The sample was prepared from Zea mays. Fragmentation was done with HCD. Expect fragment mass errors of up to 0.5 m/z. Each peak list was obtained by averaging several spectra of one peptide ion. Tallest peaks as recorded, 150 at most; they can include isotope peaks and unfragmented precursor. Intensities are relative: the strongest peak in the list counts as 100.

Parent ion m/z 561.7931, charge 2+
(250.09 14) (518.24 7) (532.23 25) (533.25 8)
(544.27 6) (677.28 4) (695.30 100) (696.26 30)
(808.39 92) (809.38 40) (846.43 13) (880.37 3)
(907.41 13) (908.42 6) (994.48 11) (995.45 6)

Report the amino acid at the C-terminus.
R, arginine.

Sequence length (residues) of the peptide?
Length: 10 residues.

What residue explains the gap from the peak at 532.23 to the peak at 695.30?
That is a gap of 163.07, so it matches tyrosine (Y) (residue mass 163.06).

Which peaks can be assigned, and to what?
532.23 [y4] | 695.30 [y5 +Y] | 808.39 [y6 +I] | 907.41 [y7 +V] | 994.48 [y8 +S] | 677.28 [y5-H2O] | 696.26 [y5 isotope] | 809.38 [y6 isotope] | 908.42 [y7 isotope] | 995.45 [y8 isotope]

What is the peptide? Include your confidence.
GASVIYEEVR - confident, 99%

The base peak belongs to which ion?
m/z 695.30 is assigned as y5, that is, the last 5 residues (YEEVR), charge 1+.